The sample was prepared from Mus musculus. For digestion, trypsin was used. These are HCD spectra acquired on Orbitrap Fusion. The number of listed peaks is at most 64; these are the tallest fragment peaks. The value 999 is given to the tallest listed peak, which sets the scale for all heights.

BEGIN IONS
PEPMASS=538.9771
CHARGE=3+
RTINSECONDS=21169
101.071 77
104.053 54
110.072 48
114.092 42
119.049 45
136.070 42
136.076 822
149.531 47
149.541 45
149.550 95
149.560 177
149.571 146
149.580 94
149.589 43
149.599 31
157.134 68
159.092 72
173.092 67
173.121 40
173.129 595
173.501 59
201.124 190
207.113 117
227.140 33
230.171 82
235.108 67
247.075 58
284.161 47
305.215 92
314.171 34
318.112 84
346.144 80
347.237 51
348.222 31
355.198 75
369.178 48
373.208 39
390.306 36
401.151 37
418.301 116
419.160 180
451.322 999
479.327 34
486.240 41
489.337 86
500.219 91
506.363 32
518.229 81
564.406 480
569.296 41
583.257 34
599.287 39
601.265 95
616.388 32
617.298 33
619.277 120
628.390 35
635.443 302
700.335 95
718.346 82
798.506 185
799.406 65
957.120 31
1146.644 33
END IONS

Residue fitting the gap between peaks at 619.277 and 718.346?
The match is valine (V): gap 99.069, residue mass 99.068.

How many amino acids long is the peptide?
Residues: 12.

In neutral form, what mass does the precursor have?
Multiplying (m/z − 1.00728) by 3 gives a neutral mass of 1613.909 Da.

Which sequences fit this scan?
1. TVTAMDVVYALK(tmtpro) [near certain]

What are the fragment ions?
104.053 [imm M] | 136.076 [imm Y] | 173.092 [internal-TA] | 173.129 [a(2)] | 201.124 [b(2)] | 207.113 [internal-YA-CO] | 235.108 [internal-YA] | 247.075 [internal-MD] | 284.161 [b(3)-H2O] | 305.215 [tag ion] | 314.171 [internal-DVV] | 318.112 [internal-AMD] | 346.144 [internal-MDV] | 355.198 [b(4)-H2O] | 373.208 [b(4)] | 419.160 [internal-TAMD] | 451.322 [y(1)] | 486.240 [b(5)-H2O] | 564.406 [y(2)] | 601.265 [b(6)-H2O] | 619.277 [b(6)] | 635.443 [y(3)] | 700.335 [b(7)-H2O] | 718.346 [b(7)] | 798.506 [y(4)] | 799.406 [b(8)-H2O]